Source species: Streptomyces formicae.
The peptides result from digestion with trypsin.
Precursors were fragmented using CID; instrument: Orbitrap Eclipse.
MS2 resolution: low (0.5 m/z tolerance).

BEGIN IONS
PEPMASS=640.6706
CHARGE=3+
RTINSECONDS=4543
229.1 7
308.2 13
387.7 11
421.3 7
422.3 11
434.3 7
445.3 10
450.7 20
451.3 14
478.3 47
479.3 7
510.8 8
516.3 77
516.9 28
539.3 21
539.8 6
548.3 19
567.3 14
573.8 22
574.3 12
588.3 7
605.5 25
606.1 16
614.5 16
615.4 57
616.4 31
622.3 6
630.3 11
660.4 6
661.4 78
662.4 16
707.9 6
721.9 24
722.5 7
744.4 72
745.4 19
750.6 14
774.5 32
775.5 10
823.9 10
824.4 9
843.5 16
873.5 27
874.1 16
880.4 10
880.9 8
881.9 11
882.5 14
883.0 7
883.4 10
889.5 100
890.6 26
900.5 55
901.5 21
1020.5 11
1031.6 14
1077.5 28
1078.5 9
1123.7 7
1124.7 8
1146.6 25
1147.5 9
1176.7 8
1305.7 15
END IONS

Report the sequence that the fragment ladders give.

In neutral form, the 3+ precursor at m/z 640.6706 has a mass of 1918.990 Da.

y series, read from the C-terminus, beginning at water plus a proton (19.018):
y 421.3: +402.3 = an open gap
y 478.3: +57.0 = G
y 615.4: +137.1 = H
y 744.4: +129.0 = E
y 843.5: +99.1 = V
y 900.5: +57.0 = G
y 1031.6: +131.1 = M
y 1146.6: +115.0 = D
End of the y ladder to MH+: 773.4 = an open gap

The b series goes from the N-terminus, and its starting value is a proton (1.007):
b1 434.3: +433.3 = E with the terminal +304.21
b 548.3: +114.0 = a mass that would fit N, or G + G
b 661.4: +113.1 = L/I
b 774.5: +113.1 = L/I
b 889.5: +115.0 = D
b 1020.5: +131.0 = M
b 1077.5: +57.0 = G
b 1176.7: +99.2 = V
b 1305.7: +129.0 = E

That gives (+304.21)-E<114.0>LLDMGVEHG<402.3>; these steps do not settle the rest. L stands for leucine or isoleucine, which have the same mass.

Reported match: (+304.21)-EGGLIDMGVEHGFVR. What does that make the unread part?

114.0 = GG (calculated 114.043)
402.3 = FVR (calculated 402.238)
Its calculated mass is 1918.990 Da, and the precursor gives 1918.990.

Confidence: very high, 99%
Interpreted peaks: 308.2 y5²⁺, 421.3 y3, 422.3 y7²⁺, 434.3 b1, 450.7 y8²⁺, 478.3 y4, 479.3 y4 M+1, 510.8 b7²⁺, 516.3 y9²⁺, 539.3 b8²⁺, 548.3 b3, 573.8 y10²⁺, 615.4 y5, 616.4 y5 M+1, 630.3 y11²⁺, 661.4 b4, 662.4 b4 M+1, 721.9 b11²⁺, 744.4 y6, 745.4 y6 M+1, 750.6 b12²⁺, 774.5 b5, 775.5 b5 M+1, 823.9 b13²⁺, 843.5 y7, 873.5 b14²⁺, 882.5 y8-H2O, 889.5 b6, 890.6 b6 M+1, 900.5 y8, 901.5 y8 M+1, 1020.5 b7, 1031.6 y9, 1077.5 b8, 1078.5 b8 M+1, 1146.6 y10, 1147.5 y10 M+1, 1176.7 b9, 1305.7 b10